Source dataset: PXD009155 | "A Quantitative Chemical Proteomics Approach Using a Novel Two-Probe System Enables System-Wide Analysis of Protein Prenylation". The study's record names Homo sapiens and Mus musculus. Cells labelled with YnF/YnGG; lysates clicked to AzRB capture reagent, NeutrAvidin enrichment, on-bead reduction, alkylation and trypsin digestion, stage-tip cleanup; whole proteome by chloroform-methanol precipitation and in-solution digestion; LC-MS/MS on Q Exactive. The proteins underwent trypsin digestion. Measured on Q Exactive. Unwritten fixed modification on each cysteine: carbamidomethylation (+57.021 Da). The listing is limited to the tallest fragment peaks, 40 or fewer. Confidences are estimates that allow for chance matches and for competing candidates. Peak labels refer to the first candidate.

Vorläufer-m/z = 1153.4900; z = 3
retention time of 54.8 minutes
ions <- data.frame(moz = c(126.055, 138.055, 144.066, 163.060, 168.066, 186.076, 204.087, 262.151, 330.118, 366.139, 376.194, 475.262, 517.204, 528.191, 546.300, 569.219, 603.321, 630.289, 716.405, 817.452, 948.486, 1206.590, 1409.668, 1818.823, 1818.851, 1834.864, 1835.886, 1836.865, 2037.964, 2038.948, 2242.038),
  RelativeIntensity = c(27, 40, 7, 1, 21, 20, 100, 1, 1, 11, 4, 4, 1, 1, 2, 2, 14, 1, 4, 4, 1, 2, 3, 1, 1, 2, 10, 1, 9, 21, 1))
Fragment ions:
138.055 → HexNAc fragment oxonium
144.066 → HexNAc fragment oxonium
168.066 → HexNAc-2H2O oxonium
186.076 → HexNAc-H2O oxonium
204.087 → HexNAc oxonium
262.151 → y2
366.139 → HexHexNAc oxonium
376.194 → y3
475.262 → y4
517.204 → b4
528.191 → Hex2HexNAc oxonium
546.300 → y5
603.321 → y6
630.289 → b5
716.405 → y7
817.452 → y8
948.486 → y9
1206.590 → y12
2038.948 → Y1
2242.038 → Y2
Interpretation: WTNDLGSN(+1622.58)MTIGAVNSR
Confidence in the match: high
Theoretical neutral mass: 3457.4448 Da
Mass error: +1.0 ppm
Bonds covered: 10 of 16
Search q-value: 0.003
Protein: Avidin (AVD, P02701)
Position in protein: 34-50
Protein's organism: Gallus gallus
Precursor neutral mass: 3457.448 Da
Stretches of unproven order: W1-D4, G6-N8, S16-R17